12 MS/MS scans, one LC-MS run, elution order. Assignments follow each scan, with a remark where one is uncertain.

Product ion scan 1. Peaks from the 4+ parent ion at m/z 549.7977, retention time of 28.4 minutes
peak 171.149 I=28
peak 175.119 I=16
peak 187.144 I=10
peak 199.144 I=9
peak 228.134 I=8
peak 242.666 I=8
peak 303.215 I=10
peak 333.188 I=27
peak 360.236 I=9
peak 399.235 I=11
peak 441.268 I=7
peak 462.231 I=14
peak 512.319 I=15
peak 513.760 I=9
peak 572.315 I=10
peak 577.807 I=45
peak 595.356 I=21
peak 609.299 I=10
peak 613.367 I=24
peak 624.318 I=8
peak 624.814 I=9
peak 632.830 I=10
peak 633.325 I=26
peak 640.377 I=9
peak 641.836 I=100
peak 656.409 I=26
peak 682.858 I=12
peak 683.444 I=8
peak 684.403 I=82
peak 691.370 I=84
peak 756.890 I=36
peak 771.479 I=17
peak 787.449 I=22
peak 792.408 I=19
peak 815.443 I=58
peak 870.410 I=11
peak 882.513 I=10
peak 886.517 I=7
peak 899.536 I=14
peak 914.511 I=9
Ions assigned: 175.119 is y1 +R; 333.188 is y3 +TG; 462.231 is y4 +E; 609.299 is y5 +F; 870.410 is y7 +FN; 513.760 is y8++ +R; 577.807 is y9++ +K; 641.836 is y10++ +Q; 691.370 is y11++ +V; 756.890 is y12++ +M; 792.408 is y13++ +A; 399.235 is b3 +IRE; 512.319 is b4 +L; 613.367 is b5 +T; 684.403 is b6 +A; 815.443 is b7 +M; 914.511 is b8 +V; 632.830 is y10-H2O++; 633.325 is y10-NH3++; 682.858 is y11-NH3++; 595.356 is b5-H2O; 656.409 is a6; 787.449 is a7; 886.517 is a8; 228.134 is VQ internal
Interpretation: IRELTAMVQKRFNFETGR [99%]

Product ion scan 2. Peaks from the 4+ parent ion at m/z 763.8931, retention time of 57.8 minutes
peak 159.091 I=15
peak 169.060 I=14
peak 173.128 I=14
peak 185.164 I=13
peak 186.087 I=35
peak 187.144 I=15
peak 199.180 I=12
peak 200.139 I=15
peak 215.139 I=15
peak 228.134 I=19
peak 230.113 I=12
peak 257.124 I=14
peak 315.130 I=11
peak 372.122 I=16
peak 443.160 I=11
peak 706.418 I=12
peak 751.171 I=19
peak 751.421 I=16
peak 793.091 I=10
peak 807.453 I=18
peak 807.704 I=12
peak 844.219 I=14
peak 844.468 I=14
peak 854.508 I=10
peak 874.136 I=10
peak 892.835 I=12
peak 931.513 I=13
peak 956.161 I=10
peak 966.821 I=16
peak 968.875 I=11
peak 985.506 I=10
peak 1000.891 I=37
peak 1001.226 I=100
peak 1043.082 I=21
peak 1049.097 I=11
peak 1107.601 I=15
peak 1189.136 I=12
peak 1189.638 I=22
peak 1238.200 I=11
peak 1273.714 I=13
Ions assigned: 1043.082 is y18++; 1107.601 is y19++ +E; 1189.136 is y20++ +Y; 793.091 is y20+++; 956.161 is y24+++; 159.091 is immonium W; 1189.638 is y20++ iso1
Interpretation: VSSC(cam)ELYEGTEDKLLVVQFRAPWVAR [60%]

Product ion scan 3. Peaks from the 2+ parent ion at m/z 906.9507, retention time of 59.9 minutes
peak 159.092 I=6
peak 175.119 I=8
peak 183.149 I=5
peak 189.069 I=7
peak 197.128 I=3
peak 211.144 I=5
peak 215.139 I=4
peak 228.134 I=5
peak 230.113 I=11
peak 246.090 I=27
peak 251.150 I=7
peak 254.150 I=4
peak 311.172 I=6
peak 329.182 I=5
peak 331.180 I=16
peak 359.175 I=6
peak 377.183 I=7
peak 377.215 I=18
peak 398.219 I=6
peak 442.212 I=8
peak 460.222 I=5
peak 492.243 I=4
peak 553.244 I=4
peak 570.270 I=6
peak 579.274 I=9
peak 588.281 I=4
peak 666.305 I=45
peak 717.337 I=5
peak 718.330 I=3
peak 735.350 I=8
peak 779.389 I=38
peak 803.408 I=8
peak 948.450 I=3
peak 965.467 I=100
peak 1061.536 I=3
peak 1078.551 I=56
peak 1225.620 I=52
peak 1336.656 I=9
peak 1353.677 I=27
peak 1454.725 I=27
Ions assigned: 175.119 is y1 +R; 377.215 is y3 +TT; 492.243 is y4 +D; 579.274 is y5 +S; 666.305 is y6 +S; 779.389 is y7 +I; 965.467 is y8 +W; 1078.551 is y9 +I; 1225.620 is y10 +F; 1353.677 is y11 +Q; 1454.725 is y12 +T; 189.069 is b2 +MG; 246.090 is b3 +G; 359.175 is b4 +L; 460.222 is b5 +T; 588.281 is b6 +Q; 735.350 is b7 +F; 948.450 is y8-NH3; 1336.656 is y11-NH3; 442.212 is b5-H2O; 570.270 is b6-H2O; 717.337 is b7-H2O; 331.180 is a4; 197.128 is LT-H2O internal; 215.139 is LT internal; 228.134 is GGL internal; 230.113 is TQ internal; 329.182 is GGLT internal; 377.183 is TQF internal; 159.092 is immonium W
Interpretation: MGGLTQFIWISSDTTR [99%]

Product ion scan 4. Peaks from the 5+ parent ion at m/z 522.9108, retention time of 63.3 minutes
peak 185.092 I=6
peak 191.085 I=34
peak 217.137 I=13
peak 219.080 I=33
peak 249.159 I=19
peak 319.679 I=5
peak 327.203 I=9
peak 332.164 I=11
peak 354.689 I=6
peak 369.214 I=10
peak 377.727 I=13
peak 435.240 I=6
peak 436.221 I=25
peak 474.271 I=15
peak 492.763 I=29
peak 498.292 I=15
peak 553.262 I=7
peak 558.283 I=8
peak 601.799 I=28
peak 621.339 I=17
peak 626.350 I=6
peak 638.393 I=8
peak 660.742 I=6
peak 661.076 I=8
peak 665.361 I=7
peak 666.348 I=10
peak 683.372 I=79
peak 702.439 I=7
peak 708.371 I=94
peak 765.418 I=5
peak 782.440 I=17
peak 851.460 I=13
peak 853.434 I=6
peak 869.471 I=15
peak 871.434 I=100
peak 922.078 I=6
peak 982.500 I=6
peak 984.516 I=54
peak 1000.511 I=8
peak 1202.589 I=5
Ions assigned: 638.393 is y10++; 702.439 is y11++ +K; 922.078 is y16++; 660.742 is y17+++ +H; 661.076 is y17+++ iso1
Interpretation: AGNQLFHAAALLKLFQLTRELKK [60%]

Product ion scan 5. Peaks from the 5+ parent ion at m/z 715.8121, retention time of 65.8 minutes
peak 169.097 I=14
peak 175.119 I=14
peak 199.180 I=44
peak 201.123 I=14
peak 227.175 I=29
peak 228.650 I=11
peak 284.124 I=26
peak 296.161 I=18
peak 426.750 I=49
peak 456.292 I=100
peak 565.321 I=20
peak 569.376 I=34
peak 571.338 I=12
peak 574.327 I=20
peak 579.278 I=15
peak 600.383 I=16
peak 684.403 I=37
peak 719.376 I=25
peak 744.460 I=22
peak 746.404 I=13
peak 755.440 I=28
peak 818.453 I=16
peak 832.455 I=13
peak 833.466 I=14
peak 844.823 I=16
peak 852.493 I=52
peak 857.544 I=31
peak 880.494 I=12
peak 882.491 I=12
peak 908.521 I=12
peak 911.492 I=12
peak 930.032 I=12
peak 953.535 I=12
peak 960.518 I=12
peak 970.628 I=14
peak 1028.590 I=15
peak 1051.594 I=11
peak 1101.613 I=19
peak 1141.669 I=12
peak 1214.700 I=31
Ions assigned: 175.119 is y1 +R; 456.292 is y4 +PAI; 228.650 is y4++; 569.376 is y5 +I; 684.403 is y6 +D; 755.440 is y7 +A; 852.493 is y8 +P; 426.750 is y8++; 953.535 is y9 +T; 574.327 is y11++ +PP; 227.175 is b2 +LL; 1214.700 is b21++; 565.321 is y11-H2O++; 199.180 is a2; 169.097 is PA internal; 284.124 is PAD internal; 296.161 is TPP internal; 579.278 is PPTPAD internal
Interpretation: LLTQARPQLDVFLKYAKVELTPPTPADIPAIR [90%]

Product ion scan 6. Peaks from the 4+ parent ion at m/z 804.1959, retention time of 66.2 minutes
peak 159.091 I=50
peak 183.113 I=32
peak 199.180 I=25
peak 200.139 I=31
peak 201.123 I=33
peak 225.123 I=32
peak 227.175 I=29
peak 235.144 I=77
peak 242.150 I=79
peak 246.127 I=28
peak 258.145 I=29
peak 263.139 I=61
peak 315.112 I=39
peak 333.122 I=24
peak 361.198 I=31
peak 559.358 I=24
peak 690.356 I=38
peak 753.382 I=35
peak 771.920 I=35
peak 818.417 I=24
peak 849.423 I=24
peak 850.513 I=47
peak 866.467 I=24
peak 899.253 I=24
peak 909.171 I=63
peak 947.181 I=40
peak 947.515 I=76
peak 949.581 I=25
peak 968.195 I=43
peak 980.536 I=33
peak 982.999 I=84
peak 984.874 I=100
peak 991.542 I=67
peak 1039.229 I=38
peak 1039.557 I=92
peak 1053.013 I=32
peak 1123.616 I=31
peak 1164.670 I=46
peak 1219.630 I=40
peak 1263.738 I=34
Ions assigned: 559.358 is y5; 850.513 is y7 +YK; 949.581 is y8 +V; 1164.670 is y10 +SQ; 1263.738 is y11 +V; 991.542 is y26+++; 242.150 is b2 +LQ; 225.123 is b2-NH3
Interpretation: LQAADASSEQRIKIYYIVSQVYKLSALR [60%]

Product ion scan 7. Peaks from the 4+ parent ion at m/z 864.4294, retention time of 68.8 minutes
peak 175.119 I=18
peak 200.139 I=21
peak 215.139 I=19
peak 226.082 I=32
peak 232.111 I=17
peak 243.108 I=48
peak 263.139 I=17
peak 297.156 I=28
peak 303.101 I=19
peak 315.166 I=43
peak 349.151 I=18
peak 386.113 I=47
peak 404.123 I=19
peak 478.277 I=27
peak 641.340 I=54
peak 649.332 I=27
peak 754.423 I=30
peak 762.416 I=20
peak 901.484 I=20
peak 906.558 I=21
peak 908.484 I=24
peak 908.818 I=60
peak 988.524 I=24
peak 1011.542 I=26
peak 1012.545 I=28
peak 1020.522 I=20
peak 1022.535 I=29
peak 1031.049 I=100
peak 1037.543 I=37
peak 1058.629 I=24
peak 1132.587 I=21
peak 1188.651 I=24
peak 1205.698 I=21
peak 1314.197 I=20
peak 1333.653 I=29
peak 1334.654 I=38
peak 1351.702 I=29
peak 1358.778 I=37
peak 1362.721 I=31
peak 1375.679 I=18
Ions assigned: 649.332 is y5; 762.416 is y6 +L; 1037.543 is y8 +QF; 1351.702 is y11 +SNL; 1188.651 is y20++; 908.484 is y23+++ +PSY; 404.123 is b3 +ENC(cam); 1020.522 is y8-NH3; 226.082 is b2-H2O; 386.113 is b3-H2O; 297.156 is SNL-H2O internal; 315.166 is SNL internal; 908.818 is y23+++ iso1
Interpretation: ENC(cam)VDNPSYIEIRDVLSVSNLQFLMENKK [90%]
Probable co-eluting peptide: GGQVYSIPLGGMLTRESC(cam)TIGGSGSSFIYGFVR (4+, m/z 864.18): 175.119 is y1; 243.108 is b3; 478.277 is y4; 641.340 is y5; 754.423 is y6; 988.524 is y8; 1333.653 is y13

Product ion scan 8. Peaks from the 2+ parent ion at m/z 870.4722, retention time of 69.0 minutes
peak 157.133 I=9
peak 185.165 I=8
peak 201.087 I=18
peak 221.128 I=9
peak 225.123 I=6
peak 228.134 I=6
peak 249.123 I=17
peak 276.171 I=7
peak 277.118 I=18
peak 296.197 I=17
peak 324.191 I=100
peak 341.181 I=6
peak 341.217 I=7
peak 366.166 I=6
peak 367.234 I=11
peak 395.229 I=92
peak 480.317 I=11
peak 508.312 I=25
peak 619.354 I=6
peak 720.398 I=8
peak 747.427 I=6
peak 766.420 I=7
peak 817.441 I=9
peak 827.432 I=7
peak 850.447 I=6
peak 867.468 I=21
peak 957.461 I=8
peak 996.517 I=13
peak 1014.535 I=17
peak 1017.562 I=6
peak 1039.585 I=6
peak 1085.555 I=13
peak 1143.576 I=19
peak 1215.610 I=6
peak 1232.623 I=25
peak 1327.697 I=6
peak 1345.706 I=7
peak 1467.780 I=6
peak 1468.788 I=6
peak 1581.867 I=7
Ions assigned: 366.166 is y3 +FEA; 957.461 is y8; 1085.555 is y9 +K; 1232.623 is y10 +F; 1345.706 is y11 +I; 225.123 is b2 +(pyro)-QL; 324.191 is b3 +V; 395.229 is b4 +A; 508.312 is b5 +I; 201.087 is y2-H2O; 1215.610 is y10-NH3; 1327.697 is y11-H2O; 817.441 is b14-NH3++; 296.197 is a3; 367.234 is a4; 480.317 is a5; 221.128 is FT-CO internal; 249.123 is FT internal; 276.171 is FK internal; 277.118 is FE internal
Interpretation: (pyro)-QLVAIFKKTNFTFEA [99%]

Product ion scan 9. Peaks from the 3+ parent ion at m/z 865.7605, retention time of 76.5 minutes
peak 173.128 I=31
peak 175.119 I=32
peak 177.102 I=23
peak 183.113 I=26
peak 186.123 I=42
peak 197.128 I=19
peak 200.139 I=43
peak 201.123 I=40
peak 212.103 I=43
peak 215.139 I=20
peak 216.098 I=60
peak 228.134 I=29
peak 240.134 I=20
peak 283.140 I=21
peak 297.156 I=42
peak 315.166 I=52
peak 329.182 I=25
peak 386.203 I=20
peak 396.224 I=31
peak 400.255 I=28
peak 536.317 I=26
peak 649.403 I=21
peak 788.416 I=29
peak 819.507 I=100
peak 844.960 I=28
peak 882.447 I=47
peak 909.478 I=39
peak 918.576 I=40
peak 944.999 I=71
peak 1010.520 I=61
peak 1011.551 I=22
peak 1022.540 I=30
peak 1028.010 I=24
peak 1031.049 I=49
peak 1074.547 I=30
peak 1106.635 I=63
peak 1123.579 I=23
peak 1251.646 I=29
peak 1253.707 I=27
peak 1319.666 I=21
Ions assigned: 175.119 is y1 +R; 788.416 is y14++; 844.960 is y15++ +L; 909.478 is y16++ +E; 944.999 is y17++ +A; 1010.520 is y18++ +M; 1074.547 is y19++ +Q; 177.102 is a2; 329.182 is VAAS internal
Interpretation: GFDQQMAELVAASMEERGIPFLR [90%]

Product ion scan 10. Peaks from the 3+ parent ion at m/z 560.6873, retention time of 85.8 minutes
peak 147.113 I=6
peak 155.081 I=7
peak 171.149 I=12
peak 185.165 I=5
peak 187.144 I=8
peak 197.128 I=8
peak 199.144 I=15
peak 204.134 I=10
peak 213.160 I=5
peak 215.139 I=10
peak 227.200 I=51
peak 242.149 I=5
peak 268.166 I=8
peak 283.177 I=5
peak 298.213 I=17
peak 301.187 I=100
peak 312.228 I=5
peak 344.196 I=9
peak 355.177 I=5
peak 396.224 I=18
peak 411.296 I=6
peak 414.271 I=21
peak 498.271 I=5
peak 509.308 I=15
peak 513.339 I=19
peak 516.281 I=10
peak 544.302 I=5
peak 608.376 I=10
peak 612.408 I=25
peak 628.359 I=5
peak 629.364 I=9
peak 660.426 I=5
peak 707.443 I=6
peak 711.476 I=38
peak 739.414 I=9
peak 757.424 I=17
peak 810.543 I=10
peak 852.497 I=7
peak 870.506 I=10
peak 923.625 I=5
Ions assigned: 147.113 is y1 +K; 204.134 is y2 +G; 301.187 is y3 +P; 414.271 is y4 +L; 513.339 is y5 +V; 612.408 is y6 +V; 711.476 is y7 +V; 810.543 is y8 +V; 923.625 is y9 +L; 215.139 is b2 +IT; 516.281 is b5 +FPG; 629.364 is b6 +L; 757.424 is b7 +Q; 870.506 is b8 +L; 283.177 is y3-H2O; 197.128 is b2-H2O; 344.196 is b3-H2O; 498.271 is b5-H2O; 739.414 is b7-H2O; 852.497 is b8-H2O; 187.144 is a2; 155.081 is PG internal; 171.149 is VV-CO internal; 185.165 is LV-CO internal; 199.144 is VV internal; 213.160 is LV internal; 242.149 is LQ internal; 268.166 is PGL internal; 298.213 is VVV internal; 312.228 is LVV internal; 396.224 is PGLQ internal; 411.296 is LVVV internal; 509.308 is PGLQL internal; 608.376 is PGLQLV internal
Interpretation: ITFPGLQLVVVVLPGK [99%]

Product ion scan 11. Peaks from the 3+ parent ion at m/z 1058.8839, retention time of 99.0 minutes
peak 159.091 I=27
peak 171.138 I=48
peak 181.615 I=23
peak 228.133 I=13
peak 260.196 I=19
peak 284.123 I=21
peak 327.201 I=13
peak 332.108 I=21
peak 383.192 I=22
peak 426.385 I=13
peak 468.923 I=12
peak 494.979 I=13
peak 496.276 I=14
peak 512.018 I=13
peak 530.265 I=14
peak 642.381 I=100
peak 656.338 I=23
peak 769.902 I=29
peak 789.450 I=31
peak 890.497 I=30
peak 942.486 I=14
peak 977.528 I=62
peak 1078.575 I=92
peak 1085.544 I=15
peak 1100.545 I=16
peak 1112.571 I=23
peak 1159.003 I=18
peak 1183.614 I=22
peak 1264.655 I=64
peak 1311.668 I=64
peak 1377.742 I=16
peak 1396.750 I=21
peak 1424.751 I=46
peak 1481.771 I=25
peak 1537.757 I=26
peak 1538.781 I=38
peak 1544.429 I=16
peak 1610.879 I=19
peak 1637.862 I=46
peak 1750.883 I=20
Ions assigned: 260.196 is y2 +IK; 642.381 is y6; 789.450 is y7 +F; 890.497 is y8 +T; 977.528 is y9 +S; 1078.575 is y10 +T; 1264.655 is y11 +W; 1377.742 is y12 +L; 1537.757 is y13 +C(cam); 1750.883 is y16 +GGV; 1112.571 is b10; 1183.614 is b11 +A; 1311.668 is b13 +GA; 656.338 is b13++; 1424.751 is b14 +I; 1481.771 is b15 +G; 769.902 is b16++ +G; 1637.862 is b17 +V; 1396.750 is a14; 228.133 is IGG internal; 284.123 is PAD internal; 327.201 is IGGV internal; 383.192 is DIGP internal; 496.276 is PADVI internal; 159.091 is immonium W
Interpretation: DDIGPLRTMIAGAIGGVC(cam)LWTSTFPADVIK [99%]

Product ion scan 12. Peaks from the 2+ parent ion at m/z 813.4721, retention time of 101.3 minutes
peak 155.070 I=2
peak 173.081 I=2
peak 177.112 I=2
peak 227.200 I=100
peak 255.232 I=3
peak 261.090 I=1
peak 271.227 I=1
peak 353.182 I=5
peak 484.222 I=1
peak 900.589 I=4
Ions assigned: 900.589 is y8; 353.182 is b3 +(pyro)-QIQ; 484.222 is b4 +M
Interpretation: (pyro)-QIQMEIPGLIFLLK [60%]

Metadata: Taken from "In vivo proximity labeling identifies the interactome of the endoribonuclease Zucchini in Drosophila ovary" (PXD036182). Taxon: Drosophila melanogaster. The sample: material: ovary; genotype: transgenic Zucchini-TurboID; treatment: bait: Zucchini-TurboID; extract: streptavidin-enriched biotinylated peptides. Digest: trypsin. Mass spectrometer: Orbitrap Eclipse. Fragmentation method: HCD.